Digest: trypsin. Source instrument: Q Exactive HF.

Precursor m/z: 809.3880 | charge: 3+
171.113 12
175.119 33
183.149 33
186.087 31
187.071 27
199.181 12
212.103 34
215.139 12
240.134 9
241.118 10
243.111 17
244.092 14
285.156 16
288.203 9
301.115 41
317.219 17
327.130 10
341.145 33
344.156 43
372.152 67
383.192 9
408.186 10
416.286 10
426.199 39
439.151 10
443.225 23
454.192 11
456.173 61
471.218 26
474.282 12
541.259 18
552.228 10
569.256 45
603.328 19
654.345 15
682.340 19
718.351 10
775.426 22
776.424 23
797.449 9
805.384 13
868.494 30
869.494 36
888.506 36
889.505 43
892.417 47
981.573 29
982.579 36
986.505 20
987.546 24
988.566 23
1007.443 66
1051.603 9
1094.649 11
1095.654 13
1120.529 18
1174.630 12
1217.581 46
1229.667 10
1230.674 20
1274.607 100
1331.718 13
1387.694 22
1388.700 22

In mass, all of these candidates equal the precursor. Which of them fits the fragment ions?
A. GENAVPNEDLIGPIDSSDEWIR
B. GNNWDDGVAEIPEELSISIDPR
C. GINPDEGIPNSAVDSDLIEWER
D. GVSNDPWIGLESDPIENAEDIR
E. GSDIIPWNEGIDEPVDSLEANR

GENAVPNEDLIGPIDSSDEWIR, labeled A.

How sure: high, 99%
Annotated peaks:
m/z 175.119: y1
m/z 187.071: b2
m/z 285.156: internal-NAV
m/z 288.203: y2
m/z 301.115: b3
m/z 341.145: internal-PNE
m/z 344.156: a4
m/z 372.152: b4
m/z 383.192: internal-GPID
m/z 443.225: a5
m/z 454.192: b5-NH3
m/z 456.173: internal-PNED
m/z 471.218: b5
m/z 474.282: y3
m/z 569.256: internal-PNEDL
m/z 603.328: y4
m/z 682.340: internal-PNEDLI
m/z 718.351: y5
m/z 805.384: y6
m/z 892.417: y7
m/z 1007.443: y8
m/z 1120.529: y9
m/z 1217.581: y10
m/z 1274.607: y11
m/z 1387.694: y12
m/z 1388.700: y12+i
Probable co-eluting peptide: KAQLQDIAILTGGQVITEEVGLK/3 at m/z 808.80, with y3 317.219, y4 416.286, y7 775.426, b7 797.449, b8 868.494, y8 888.506, b9 981.573, y12 1229.667